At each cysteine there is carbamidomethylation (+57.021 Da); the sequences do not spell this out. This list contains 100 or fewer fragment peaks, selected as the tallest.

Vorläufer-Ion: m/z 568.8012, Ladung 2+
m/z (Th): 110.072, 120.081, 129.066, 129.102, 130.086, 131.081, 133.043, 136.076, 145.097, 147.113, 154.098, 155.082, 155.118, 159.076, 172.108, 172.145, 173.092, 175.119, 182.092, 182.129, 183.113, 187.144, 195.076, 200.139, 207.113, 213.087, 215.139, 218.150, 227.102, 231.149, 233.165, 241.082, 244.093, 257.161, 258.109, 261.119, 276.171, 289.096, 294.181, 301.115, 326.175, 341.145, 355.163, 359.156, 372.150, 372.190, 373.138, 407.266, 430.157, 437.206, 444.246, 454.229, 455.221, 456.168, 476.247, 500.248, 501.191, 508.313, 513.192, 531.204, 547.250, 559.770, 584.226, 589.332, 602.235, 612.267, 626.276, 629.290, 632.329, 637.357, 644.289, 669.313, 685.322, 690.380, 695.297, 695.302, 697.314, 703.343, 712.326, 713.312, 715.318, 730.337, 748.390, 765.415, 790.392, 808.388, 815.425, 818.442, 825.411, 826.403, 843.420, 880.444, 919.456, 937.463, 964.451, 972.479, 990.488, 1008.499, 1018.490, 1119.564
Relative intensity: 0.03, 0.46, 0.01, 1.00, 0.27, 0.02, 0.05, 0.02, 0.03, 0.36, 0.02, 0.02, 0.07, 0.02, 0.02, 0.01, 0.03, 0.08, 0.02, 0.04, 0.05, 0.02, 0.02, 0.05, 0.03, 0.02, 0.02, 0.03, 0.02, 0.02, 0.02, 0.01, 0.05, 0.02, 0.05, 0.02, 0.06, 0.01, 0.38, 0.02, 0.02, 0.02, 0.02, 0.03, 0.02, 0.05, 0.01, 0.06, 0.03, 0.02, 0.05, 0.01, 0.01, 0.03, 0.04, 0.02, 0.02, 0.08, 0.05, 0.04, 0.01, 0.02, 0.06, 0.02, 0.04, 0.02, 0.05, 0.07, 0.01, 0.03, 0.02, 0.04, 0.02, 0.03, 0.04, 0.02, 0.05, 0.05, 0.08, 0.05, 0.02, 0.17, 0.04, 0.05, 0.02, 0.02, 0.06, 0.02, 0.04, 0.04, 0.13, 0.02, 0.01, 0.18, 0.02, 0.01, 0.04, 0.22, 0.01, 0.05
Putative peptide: KAGDQETIFK
Assignment confidence: uncertain
Next best: KAGDQETLFK (uncertain)
Leucine and isoleucine cannot be told apart here.
Identified fragments (best match): immonium F (120.081); internal-AG (129.066); y(1)-H2O (129.102); y(1)-NH3 (130.086); y(1) (147.113); a(2) (172.145); b(2)-H2O (182.129); b(2)-NH3 (183.113); internal-TI-CO (187.144); b(2) (200.139); internal-TI (215.139); internal-DQ (244.093); b(3) (257.161); internal-QE (258.109); y(2)-H2O (276.171); y(2) (294.181); internal-GDQ (301.115); internal-QET-H2O (341.145); b(4)-NH3 (355.163); internal-QET (359.156); internal-AGDQ (372.150); b(4) (372.190); internal-DQE (373.138); y(3) (407.266); internal-GDQE (430.157); b(5) (500.248); y(4) (508.313); b(6)-NH3 (612.267); b(6) (629.290); y(5) (637.357); b(7)-H2O (712.326); b(7)-NH3 (713.312); b(7) (730.337); y(6)-NH3 (748.390); y(6) (765.415); a(8) (815.425); b(8)-H2O (825.411); b(8)-NH3 (826.403); b(8) (843.420); y(7) (880.444); y(8)-H2O (919.456); y(8) (937.463); b(9)-H2O (972.479); b(9) (990.488); y(9) (1008.499)

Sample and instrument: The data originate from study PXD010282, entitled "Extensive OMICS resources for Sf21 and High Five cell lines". Species in the dataset: Spodoptera frugiperda and Trichoplusia ni. Experimental condition: strain: Sf21; material: cells; extract: tryptic peptides, high pH reversed-phase prefractionated; method: MaxQuant Andromeda peak list, HCD FTMS. Protease for the digest: trypsin. Where isotope peaks gave a fragment's charge, it was converted to its singly charged m/z.